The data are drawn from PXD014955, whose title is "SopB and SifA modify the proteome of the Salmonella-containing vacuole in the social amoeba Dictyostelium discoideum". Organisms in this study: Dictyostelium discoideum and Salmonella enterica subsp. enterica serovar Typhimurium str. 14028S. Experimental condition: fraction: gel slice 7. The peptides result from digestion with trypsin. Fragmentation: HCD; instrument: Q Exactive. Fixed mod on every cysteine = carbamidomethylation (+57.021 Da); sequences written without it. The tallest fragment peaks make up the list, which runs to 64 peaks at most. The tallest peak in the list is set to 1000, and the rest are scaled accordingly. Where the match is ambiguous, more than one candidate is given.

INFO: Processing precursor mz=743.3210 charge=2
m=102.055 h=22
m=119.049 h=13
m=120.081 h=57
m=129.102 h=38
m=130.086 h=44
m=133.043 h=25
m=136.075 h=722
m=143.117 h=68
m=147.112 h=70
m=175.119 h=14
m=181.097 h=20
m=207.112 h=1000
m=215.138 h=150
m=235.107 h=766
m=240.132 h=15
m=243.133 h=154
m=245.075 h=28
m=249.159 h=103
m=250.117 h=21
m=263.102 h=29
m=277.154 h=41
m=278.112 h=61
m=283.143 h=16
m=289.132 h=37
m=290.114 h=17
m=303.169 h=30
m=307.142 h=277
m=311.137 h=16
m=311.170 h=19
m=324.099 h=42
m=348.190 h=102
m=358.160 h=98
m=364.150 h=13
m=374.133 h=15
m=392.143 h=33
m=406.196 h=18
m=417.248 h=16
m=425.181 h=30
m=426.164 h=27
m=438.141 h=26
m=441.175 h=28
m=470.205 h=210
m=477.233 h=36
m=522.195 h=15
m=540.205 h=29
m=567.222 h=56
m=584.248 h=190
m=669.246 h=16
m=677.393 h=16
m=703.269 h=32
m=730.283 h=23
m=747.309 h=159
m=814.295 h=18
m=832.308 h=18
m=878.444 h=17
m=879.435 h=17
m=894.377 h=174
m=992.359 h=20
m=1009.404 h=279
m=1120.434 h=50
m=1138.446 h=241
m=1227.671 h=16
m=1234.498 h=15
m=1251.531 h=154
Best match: AYLEDFYNYCK
Reliability: 99%
Modified residues: only the fixed ones | Intensity explained: 94% | Cleavages seen: 9 of 10 | Protein match: V-type proton ATPase subunit d (vatD-1, P54641) | Organism: Dictyostelium discoideum | Order taken from the database: A1-Y2
Fragment assignments:
ion	m/z
imm. E	102.06
imm. F	120.08
y1-H2O	129.10
y1-NH3	130.09
imm. C(cam)	133.04
imm. Y	136.08
y1	147.11
a2	207.11
int LE-CO	215.14
b2	235.11
int LE	243.13
int ED	245.08
int YL-CO	249.16
int YN-CO	250.12
int DF	263.10
int YL	277.15
int YN	278.11
int FY-CO	283.14
y2-H2O	289.13
y2-NH3	290.11
y2	307.14
int FY	311.14
int YC	324.10
b3	348.19
int LED	358.16
int EDF-H2O	374.13
int EDF	392.14
int YLE	406.20
int FYN	425.18
int DFY	426.16
int NYC	438.14
int YNY	441.18
y3	470.21
b4	477.23
int DFYN	540.21
y4-NH3	567.22
y4	584.25
y5-NH3	730.28
y5	747.31
y6	894.38
y7	1009.40
y8-H2O	1120.43
y8	1138.45
y9-NH3	1234.50
y9	1251.53